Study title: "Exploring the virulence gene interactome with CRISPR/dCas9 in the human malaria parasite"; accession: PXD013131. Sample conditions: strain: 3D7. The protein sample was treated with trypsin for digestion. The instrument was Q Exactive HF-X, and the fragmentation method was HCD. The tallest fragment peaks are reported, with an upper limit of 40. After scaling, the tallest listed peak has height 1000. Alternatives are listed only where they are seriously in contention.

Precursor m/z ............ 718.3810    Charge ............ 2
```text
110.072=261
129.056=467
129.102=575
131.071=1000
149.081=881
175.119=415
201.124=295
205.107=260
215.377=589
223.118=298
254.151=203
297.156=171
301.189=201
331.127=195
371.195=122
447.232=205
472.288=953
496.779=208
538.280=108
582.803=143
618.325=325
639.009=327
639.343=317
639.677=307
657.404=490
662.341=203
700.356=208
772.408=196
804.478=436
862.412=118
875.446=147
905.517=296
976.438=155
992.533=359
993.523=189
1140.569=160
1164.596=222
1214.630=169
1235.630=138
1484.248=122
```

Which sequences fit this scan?
LSAGDSTFGKPTVR 99%

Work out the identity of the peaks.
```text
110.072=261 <unassigned>
129.056=467 <unassigned>
129.102=575 <unassigned>
131.071=1000 <unassigned>
149.081=881 <unassigned>
175.119=415 <y1>
201.124=295 <b2>
205.107=260 <unassigned>
215.377=589 <unassigned>
223.118=298 <unassigned>
254.151=203 <b3-H2O>
297.156=171 <unassigned>
301.189=201 <unassigned>
331.127=195 <internal-SAGD>
371.195=122 <unassigned>
447.232=205 <unassigned>
472.288=953 <y4>
496.779=208 <y9^2>
538.280=108 <unassigned>
582.803=143 <y11^2>
618.325=325 <y12^2>
639.009=327 <unassigned>
639.343=317 <unassigned>
639.677=307 <unassigned>
657.404=490 <y6>
662.341=203 <unassigned>
700.356=208 <unassigned>
772.408=196 <unassigned>
804.478=436 <y7>
862.412=118 <unassigned>
875.446=147 <unassigned>
905.517=296 <y8>
976.438=155 <unassigned>
992.533=359 <unassigned>
993.523=189 <unassigned>
1140.569=160 <unassigned>
1164.596=222 <y11>
1214.630=169 <unassigned>
1235.630=138 <y12>
1484.248=122 <unassigned>
```

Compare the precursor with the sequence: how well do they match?
The calculated m/z comes out at 718.3806, for an error of +0.5 ppm.